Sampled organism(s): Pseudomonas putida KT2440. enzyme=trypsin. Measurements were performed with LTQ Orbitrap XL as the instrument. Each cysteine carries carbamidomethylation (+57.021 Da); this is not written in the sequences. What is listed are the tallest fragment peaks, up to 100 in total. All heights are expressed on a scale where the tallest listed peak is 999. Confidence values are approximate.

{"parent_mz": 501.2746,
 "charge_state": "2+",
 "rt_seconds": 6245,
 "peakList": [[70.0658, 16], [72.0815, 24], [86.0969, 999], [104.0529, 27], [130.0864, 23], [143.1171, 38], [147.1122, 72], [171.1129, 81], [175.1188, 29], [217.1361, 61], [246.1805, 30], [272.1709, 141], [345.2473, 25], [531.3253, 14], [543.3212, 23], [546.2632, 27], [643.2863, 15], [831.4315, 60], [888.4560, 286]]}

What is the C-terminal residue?
K = lysine.

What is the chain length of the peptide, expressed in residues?
9 residues long.

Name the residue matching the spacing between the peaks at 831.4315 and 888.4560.
The gap amounts to 57.0245; the matching residue is glycine (G) at residue mass 57.0215.

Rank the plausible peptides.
{"IGGNEWVVK": "99%"}

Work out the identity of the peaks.
L/I immonium at 86.0969, y8 at 888.4560, b2 at 171.1129, y1 at 147.1122, y7 at 831.4315, a2 at 143.1171, y2 at 246.1805, y3 at 345.2473, V immonium at 72.0815, y1-17 at 130.0864, y4 at 531.3253

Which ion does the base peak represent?
It is L/I immonium at m/z 86.0969: the immonium ion of leucine or isoleucine.